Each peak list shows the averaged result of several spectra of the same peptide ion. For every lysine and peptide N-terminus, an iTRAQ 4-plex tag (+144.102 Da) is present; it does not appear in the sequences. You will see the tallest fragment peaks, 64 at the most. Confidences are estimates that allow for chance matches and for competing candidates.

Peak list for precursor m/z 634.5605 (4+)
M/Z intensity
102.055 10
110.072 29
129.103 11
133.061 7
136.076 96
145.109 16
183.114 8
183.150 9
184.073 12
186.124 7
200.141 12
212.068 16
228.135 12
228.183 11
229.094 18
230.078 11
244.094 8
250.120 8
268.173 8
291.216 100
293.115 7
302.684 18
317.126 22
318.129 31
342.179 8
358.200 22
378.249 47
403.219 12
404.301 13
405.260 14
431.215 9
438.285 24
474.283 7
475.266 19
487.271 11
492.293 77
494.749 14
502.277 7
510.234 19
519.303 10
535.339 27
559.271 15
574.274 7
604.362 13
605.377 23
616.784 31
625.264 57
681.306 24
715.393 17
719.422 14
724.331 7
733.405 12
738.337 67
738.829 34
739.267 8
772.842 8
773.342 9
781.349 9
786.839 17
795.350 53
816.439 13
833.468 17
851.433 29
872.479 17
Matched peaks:
291.216  y1+ +K
378.249  y2+ +S
492.293  y3+ +N
605.377  y4+ +L
719.422  y5+ +N
833.468  y6+ +N
510.234  b3+ +SYD
625.264  b4+ +D
851.433  b6+ +II
494.749  b7++ +H
559.271  b8++ +E
616.784  b9++ +D
681.306  b10++ +E
795.350  b12++ +NN
474.283  y3-H2O+
475.266  y3-NH3+
816.439  y6-NH3+
786.839  b12-NH3++
200.141  int. NI-CO
228.135  int. NI
229.094  int. NN
244.094  int. EN
342.179  int. NNI
102.055  imm. E
110.072  imm. H
136.076  imm. Y
145.109  cleaved tag
Match: SYDDIIHEDENNINNLNSK, probability 99%
Modifications: only the fixed ones
Chemical formula: C101[13C]6H167N29[15N]2O40
Calculated mass: 2534.2129 Da
Intensity explained: 59%

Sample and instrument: Sample from Plasmodium falciparum. For these spectra the fragmentation method was HCD.